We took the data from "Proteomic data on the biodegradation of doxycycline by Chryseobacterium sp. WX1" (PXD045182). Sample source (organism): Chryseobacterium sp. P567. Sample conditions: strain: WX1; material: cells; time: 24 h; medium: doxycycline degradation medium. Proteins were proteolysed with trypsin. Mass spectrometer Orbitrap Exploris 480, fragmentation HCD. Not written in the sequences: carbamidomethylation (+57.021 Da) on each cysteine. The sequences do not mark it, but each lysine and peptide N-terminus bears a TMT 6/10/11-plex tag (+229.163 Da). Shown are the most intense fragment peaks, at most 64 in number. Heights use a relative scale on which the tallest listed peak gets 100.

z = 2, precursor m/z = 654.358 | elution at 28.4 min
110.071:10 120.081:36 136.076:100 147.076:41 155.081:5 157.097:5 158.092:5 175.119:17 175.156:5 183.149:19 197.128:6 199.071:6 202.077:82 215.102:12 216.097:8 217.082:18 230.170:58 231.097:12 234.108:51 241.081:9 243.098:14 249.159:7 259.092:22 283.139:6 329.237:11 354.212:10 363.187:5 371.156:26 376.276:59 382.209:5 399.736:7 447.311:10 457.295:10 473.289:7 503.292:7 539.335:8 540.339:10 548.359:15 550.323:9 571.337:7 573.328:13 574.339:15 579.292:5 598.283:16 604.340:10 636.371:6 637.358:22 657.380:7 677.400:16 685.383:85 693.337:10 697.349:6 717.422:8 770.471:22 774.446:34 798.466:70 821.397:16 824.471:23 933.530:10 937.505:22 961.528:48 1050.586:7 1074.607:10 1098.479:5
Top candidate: VQGGNIYLSQ
Assignment confidence: 90%
Modified residues: only the fixed ones | Chemical formula: C55[13C]4H95N14[15N]O18 | Bonds covered: 8 of 9 | Specificity: one end was not made by the enzyme
Peaks accounted for: 136.076 -> imm Y, 147.076 -> y1, 216.097 -> y2-H2O, 217.082 -> y2-NH3, 230.170 -> intact tag, 234.108 -> y2, 329.237 -> b1, 457.295 -> b2, 571.337 -> b4, 685.383 -> b5, 770.471 -> a6, 798.466 -> b6, 933.530 -> a7, 961.528 -> b7, 1074.607 -> b8